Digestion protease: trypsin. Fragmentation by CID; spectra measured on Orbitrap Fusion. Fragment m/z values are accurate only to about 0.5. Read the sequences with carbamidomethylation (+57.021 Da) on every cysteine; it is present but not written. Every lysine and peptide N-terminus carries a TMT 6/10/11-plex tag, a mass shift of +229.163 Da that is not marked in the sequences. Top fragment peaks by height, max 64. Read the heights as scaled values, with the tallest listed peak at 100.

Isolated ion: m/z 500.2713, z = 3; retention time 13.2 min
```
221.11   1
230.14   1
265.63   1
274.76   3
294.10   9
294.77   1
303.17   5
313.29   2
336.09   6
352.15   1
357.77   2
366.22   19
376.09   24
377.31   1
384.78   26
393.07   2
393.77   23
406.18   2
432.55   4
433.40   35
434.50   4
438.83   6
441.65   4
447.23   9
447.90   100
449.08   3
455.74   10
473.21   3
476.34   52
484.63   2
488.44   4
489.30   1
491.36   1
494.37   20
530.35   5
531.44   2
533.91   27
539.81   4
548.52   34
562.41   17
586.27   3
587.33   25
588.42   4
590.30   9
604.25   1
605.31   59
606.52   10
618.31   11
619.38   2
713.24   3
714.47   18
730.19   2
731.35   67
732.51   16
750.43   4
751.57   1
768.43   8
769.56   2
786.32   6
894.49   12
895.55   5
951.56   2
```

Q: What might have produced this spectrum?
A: MQELYGDGK
How sure: 0.99

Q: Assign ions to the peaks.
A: y2 = 433.40, y3 = 548.52, y3^2 = 274.76, y4 = 605.31, y4^2 = 303.17, y5 = 768.43, y5^2 = 384.78, b3 = 618.31, b4 = 731.35, b4^2 = 366.22, b5 = 894.49, b5^2 = 447.90, b6 = 951.56, b6^2 = 476.34, b7^2 = 533.91, b8^2 = 562.41, y3-18 = 530.35, y4-18 = 587.33, y5-18 = 750.43, b5-18^2 = 438.83, a3 = 590.30, precursor-18^3 = 494.37, y2 M+1 = 434.50, y3-18 M+1 = 531.44, y4-18 M+1 = 588.42, b3 M+1 = 619.38, b4 M+1 = 732.51, y5-18 M+1 = 751.57, y5 M+1 = 769.56, b5 M+1 = 895.55

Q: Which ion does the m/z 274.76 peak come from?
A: What appears at m/z 274.76 is y3^2, namely the last 3 residues (DGK), charge 2+.

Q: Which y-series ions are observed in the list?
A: y2, y3, y4 and y5.

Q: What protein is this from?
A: 17S U2 SnRNP complex component HTATSF1 (HTATSF1, O43719), residues 18 to 26.